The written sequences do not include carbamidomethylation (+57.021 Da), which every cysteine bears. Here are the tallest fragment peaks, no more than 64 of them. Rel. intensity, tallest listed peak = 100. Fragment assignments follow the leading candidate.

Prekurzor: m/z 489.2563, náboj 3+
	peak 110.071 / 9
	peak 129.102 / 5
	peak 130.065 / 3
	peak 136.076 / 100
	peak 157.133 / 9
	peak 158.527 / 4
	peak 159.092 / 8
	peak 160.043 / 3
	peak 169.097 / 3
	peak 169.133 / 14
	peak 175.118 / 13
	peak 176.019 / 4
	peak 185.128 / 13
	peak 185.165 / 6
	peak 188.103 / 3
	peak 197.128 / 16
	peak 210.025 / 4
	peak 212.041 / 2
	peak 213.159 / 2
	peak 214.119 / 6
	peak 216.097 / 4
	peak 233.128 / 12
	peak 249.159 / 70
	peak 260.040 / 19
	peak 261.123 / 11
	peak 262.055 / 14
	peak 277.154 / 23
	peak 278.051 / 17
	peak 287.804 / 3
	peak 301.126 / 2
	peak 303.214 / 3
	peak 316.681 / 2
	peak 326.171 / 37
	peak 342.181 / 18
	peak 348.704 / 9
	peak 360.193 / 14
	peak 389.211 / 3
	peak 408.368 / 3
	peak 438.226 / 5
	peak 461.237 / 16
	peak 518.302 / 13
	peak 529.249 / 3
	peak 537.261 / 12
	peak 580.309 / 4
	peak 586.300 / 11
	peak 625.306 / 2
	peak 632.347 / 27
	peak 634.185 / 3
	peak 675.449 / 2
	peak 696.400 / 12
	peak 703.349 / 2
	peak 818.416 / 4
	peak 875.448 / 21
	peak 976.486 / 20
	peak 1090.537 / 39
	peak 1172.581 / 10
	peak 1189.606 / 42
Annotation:
y1+ 175.12
y2+ 303.21
y5+ 518.30
y6+ 632.35
y6++ 316.68
y7+ 818.42
y8+ 875.45
y8++ 438.23
y9+ 976.49
y10+ 1090.54
y11+ 1189.61
b2+ 277.15
y10-NH3++ 537.26
y11-NH3+ 1172.58
y11-H2O++ 586.30
a2+ 249.16
int(LV-CO) 185.17
int(NT-CO) 188.10
int(LV) 213.16
int(VN) 214.12
int(NT) 216.10
int(WN) 301.13
immonium Y 136.08
immonium W 159.09
Rank 1: YLVNTGWNGTGKR (high)
Modifications: none | Chemical formula: C65H100N20O19 | Mass error: -0.2 ppm | Cleavages seen: 9 of 12 | Observed mass: 1464.747 Da | Cleavage: one end was not made by the enzyme | Stretches of unproven order: Y1-L2, G9-G11

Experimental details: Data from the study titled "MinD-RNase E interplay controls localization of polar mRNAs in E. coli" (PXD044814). The sample originates from Escherichia coli. Conditions of this sample: strain: chi1488 (minicell-producing); material: minicells (cell poles); extract: anti-GFP pull-down of MS2-GFP-bound RNA, on-bead tryptic digest. The protease here was trypsin. Instrument = Q Exactive Plus. The peak lists were processed by MaxQuant, which moves fragments of known charge to their 1+ m/z.